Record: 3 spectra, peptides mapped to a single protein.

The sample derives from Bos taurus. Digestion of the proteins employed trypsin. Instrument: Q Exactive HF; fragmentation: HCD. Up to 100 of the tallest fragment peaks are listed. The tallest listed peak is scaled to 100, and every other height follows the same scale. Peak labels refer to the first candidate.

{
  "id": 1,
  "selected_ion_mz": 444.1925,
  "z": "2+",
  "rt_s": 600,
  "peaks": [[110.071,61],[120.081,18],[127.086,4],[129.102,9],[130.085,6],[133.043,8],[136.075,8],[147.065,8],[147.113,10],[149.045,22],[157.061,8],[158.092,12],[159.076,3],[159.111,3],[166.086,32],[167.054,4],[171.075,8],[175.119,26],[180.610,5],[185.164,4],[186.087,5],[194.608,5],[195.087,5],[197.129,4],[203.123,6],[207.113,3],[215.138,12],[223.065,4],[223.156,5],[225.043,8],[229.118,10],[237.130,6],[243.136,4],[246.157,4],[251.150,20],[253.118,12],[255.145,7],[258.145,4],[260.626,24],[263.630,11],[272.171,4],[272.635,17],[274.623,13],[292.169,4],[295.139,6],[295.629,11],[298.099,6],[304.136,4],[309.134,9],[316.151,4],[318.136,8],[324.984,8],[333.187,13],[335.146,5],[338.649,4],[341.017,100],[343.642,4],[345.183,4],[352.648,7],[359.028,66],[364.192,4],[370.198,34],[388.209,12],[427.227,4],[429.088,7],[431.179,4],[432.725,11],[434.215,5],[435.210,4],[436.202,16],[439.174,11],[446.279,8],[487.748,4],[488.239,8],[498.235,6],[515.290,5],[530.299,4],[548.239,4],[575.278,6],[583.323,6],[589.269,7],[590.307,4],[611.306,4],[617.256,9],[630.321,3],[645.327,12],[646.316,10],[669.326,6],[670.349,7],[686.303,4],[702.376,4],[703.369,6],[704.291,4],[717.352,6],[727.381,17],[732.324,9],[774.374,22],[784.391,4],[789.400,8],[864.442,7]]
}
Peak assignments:
166.086: y_1 +F
253.118: y_2 +S
251.150: b_2 +HL
388.209: b_3 +H
548.239: b_4 +C(cam)
274.623: b_4 2+
318.136: b_5 2+ +S
370.198: b_3-H2O
617.256: b_5-H2O
309.134: b_5-H2O 2+
704.291: b_6-H2O
352.648: b_6-H2O 2+
223.156: a_2
110.071: Imm-H
120.081: Imm-F
133.043: Imm-C(cam)
Plausible peptides:
#1 HLHC(cam)SSF	0.95

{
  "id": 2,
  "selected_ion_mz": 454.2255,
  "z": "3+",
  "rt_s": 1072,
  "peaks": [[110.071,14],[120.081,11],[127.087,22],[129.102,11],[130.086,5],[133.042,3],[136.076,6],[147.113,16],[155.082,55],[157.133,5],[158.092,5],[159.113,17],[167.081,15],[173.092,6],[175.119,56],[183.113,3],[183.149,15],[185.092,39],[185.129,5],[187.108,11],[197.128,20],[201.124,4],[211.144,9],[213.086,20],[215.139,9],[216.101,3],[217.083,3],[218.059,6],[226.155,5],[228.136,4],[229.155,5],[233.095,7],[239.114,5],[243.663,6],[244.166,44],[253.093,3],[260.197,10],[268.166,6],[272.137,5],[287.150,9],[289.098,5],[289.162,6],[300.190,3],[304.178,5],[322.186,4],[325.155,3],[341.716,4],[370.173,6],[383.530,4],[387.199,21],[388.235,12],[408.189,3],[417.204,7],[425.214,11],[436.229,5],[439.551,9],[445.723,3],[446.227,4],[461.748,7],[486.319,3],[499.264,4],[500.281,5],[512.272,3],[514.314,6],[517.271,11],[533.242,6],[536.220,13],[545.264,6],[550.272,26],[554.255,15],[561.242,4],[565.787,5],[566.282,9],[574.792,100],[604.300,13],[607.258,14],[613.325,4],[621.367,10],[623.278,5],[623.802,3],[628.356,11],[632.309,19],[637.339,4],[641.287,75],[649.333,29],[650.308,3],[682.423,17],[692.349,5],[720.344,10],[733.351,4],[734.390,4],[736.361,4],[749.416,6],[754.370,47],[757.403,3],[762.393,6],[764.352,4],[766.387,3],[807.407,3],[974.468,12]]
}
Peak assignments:
175.119: y_1 +R
387.199: y_3 +PD
500.281: y_4 +L
637.339: y_5 +H
766.387: y_6 +E
461.748: y_7 2+ +R
574.792: y_9 2+ +PE
383.530: y_9 3+
632.309: y_10 2+ +D
213.086: b_2 +PD
974.468: b_8
158.092: y_1-NH3
272.137: y_2-H2O
370.173: y_3-NH3
565.787: y_9-H2O 2+
566.282: y_9-NH3 2+
185.092: a_2
762.393: int(PEREHL)
110.071: Imm-H
Plausible peptides:
#1 PDPEREHLPDR	0.99

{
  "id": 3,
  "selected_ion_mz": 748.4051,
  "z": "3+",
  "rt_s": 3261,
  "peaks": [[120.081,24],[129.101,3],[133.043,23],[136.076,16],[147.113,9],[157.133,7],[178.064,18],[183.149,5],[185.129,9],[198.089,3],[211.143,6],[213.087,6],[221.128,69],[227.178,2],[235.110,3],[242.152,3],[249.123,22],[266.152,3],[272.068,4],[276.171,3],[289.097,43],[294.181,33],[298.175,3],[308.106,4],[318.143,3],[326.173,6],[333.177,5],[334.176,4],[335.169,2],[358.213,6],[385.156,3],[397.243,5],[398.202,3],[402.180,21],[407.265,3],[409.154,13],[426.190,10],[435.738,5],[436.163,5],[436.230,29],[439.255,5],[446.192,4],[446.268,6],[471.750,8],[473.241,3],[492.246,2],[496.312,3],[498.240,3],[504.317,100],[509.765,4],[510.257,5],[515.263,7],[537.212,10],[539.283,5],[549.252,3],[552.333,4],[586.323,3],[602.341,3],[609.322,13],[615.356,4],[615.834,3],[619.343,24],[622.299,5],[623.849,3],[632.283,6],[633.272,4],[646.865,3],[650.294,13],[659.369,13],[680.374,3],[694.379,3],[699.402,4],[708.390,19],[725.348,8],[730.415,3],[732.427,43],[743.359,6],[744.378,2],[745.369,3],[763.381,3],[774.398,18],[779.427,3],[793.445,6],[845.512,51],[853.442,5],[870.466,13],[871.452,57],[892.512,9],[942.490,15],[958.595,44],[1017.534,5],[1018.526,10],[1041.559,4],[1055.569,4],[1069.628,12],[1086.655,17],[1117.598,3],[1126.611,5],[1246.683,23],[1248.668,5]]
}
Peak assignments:
147.113: y_1 +K
333.177: y_3 +AD
446.268: y_4 +I
602.341: y_6 +GV
659.369: y_7 +G
774.398: y_8 +N(deam)
871.452: y_9 +P
436.230: y_9 2+
1018.526: y_10 +F
509.765: y_10 2+
1117.598: y_11 +V
185.129: b_2 +LA
694.379: b_7
793.445: b_8 +V
892.512: b_9 +V
1055.569: b_10 +Y
1126.611: b_11 +A
129.101: y_1-H2O
853.442: y_9-H2O
157.133: a_2
298.175: int(PSL)
334.176: int(VYA)
397.243: int(PSLV)
496.312: int(PSLVV)
510.257: int(PDPSL)
539.283: int(PN(deam)GGVI)
609.322: int(PDPSLV)
120.081: Imm-F
136.076: Imm-Y
Plausible peptides:
#1 LAPDPSLVVYAVFPN(deam)GGVIADK	0.99

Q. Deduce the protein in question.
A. Alpha-2-macroglobulin like 1 (A2ML1, F1MB32).

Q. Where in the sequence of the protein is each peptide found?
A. HLHCSSF (77-83), PDPEREHLPDR (270-280), LAPDPSLVVYAVFPNGGVIADK (529-550).

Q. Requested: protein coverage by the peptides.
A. Coverage: 40 of 1458 residues, 3%.